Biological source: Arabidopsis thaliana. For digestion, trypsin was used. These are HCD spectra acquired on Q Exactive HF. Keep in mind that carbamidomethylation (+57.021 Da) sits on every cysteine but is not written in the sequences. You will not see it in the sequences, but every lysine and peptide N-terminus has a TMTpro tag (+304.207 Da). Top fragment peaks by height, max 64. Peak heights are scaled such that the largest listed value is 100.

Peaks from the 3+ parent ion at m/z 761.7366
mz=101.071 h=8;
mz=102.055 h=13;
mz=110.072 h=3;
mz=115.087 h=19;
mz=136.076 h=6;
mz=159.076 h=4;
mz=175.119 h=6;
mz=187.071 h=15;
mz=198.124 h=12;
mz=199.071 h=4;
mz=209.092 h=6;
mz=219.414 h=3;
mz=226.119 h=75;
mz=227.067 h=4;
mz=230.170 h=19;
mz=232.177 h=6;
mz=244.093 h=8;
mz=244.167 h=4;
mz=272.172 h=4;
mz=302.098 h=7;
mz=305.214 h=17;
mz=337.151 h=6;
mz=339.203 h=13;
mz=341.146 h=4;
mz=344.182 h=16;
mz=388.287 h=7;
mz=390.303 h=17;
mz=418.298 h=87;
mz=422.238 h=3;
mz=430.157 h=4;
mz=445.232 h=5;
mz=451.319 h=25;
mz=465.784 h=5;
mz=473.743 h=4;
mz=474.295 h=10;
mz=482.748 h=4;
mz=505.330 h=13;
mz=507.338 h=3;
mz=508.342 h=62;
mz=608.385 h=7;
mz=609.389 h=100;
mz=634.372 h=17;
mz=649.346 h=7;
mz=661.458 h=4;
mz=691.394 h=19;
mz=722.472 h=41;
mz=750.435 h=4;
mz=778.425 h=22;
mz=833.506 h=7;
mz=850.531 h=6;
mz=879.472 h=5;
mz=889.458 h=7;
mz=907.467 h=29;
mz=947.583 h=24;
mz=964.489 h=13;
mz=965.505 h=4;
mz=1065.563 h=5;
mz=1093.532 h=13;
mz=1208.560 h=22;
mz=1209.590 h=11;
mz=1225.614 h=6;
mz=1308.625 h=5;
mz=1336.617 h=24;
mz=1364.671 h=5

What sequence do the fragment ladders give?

With m/z 761.7366 and charge 3+, the precursor has a neutral mass of 2282.188 Da.

In the y series, reading runs from the C-terminus and begins at water plus a proton (19.018):
y1 451.319: +432.301 = K(+304.21)
y2 508.342: +57.023 = G
y3 609.389: +101.047 = T
y4 722.472: +113.083 = L/I
y5 850.531: +128.059 = Q
y6 947.583: +97.052 = P
MH+ - last y ion: 1335.61 = a stretch that the mass alone does not identify

The b ions, taken from the N-terminus, build up from a proton (1.007):
b1 418.298: +417.291 = L/I with the terminal +304.21
b2 505.330: +87.032 = S
b3 634.372: +129.042 = E
b4 691.394: +57.022 = G
b5 778.425: +87.031 = S
b6 907.467: +129.042 = E
b7 964.489: +57.022 = G
b8 1093.532: +129.043 = E
b9 1208.560: +115.028 = D
b10 1336.617: +128.057 = Q

The match is the peptide ISEGSEGEDQPQITGK. Its calculated mass is 2282.189 Da. The ladders do not distinguish L from I.

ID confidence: 99%
Fragment matches: 101.07 [immonium Q]; 102.06 [immonium E]; 159.08 [TG internal]; 187.07 [EG internal]; 198.12 [QP-CO internal]; 226.12 [QP internal]; 244.09 [DQ internal]; 302.10 [GED internal]; 305.21 [cleaved tag]; 339.20 [PQI internal]; 341.15 [DQP internal]; 390.30 [a1]; 418.30 [b1]; 430.16 [GEDQ internal]; 451.32 [y1]; 465.78 [y6-NH3++]; 474.30 [y6++]; 505.33 [b2]; 508.34 [y2]; 609.39 [y3]; 634.37 [b3]; 691.39 [b4]; 722.47 [y4]; 750.44 [a5]; 778.43 [b5]; 833.51 [y5-NH3]; 850.53 [y5]; 879.47 [a6]; 889.46 [b6-H2O]; 907.47 [b6]; 947.58 [y6]; 964.49 [b7]; 1093.53 [b8]; 1208.56 [b9]; 1308.63 [a10]; 1336.62 [b10]